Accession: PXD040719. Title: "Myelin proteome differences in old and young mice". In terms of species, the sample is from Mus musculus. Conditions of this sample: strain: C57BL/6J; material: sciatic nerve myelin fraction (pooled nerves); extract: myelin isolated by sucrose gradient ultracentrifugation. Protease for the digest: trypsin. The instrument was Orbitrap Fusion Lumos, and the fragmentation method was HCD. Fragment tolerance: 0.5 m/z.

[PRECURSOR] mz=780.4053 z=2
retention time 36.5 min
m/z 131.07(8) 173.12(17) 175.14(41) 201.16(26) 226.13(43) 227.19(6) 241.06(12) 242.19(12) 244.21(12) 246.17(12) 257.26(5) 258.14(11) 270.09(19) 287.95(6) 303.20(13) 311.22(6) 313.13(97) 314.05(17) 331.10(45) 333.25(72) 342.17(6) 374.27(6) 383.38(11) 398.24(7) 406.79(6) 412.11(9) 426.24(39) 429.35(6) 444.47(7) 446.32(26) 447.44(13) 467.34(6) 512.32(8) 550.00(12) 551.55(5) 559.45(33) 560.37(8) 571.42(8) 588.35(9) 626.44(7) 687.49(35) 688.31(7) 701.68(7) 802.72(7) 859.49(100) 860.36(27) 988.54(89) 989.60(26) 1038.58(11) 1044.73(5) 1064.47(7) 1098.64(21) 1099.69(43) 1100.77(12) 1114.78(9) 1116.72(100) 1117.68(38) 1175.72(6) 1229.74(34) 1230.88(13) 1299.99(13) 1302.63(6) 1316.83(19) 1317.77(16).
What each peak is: y1 (175.14) | y2 (246.17) | y3 (333.25) | y4 (446.32) | y5 (559.45) | y6 (687.49) | y8 (859.49) | y9 (988.54) | y10 (1116.72) | y11 (1229.74) | y12 (1316.83) | b1 (131.07) | b2 (244.21) | b3 (331.10) | b4 (444.47) | y4-NH3 (429.35) | y10-H2O (1098.64) | y10-H2O²⁺ (550.00) | b2-H2O (226.13) | b3-H2O (313.13) | b4-H2O (426.24) | a3 (303.20) | y5+i (560.37) | y6+i (688.31) | y8+i (860.36) | y9+i (989.60) | y10+i (1117.68) | y11+i (1230.88) | y12+i (1317.77)
Candidate sequences:
#1 [Carbamyl]-SLSLQEGDQLLSAR, 90%
Formula: C64H110N20O25
Calculated monoisotopic mass: 1558.7951 Da
Precursor mass error: +0.6 ppm
Bonds covered: 12 of 13
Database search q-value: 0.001
Residues whose order the peaks leave open: G7-D8